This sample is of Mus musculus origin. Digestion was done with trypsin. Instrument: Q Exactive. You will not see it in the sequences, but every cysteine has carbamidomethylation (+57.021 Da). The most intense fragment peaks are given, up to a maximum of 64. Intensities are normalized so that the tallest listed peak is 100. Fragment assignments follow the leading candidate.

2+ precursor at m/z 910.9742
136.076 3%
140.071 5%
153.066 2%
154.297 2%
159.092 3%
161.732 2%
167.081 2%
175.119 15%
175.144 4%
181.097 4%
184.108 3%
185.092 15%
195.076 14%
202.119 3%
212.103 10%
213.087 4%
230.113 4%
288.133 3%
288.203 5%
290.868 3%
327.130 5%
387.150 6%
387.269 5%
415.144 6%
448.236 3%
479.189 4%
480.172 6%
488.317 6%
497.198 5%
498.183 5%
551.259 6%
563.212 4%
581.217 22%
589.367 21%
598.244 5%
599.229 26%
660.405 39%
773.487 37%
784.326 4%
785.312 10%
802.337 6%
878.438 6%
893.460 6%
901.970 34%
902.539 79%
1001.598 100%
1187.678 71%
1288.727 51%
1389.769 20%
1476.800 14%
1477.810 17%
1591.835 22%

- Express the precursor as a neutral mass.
  It comes to 1819.934 Da, via (m/z − 1.00728) × 2.

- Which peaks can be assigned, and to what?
  159.092 imm. W, 175.119 y1, 202.119 a2, 212.103 b2-18, 213.087 b2-17, 230.113 b2, 288.133 internal TW, 288.203 y2, 327.130 b3-18, 387.269 y3, 415.144 b4-17, 488.317 y4, 589.367 y5, 660.405 y6, 773.487 y7, 802.337 b7-18, 901.970 parent-18^2+, 902.539 y8, 1001.598 y9, 1187.678 y10, 1288.727 y11, 1389.769 y12, 1476.800 y13, 1477.810 y13 M+1, 1591.835 y14

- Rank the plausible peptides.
  - QTDSTTWVELATTVIR | confident

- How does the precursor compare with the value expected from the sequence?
  The m/z calculates to 910.9731, so the error is +1.2 ppm.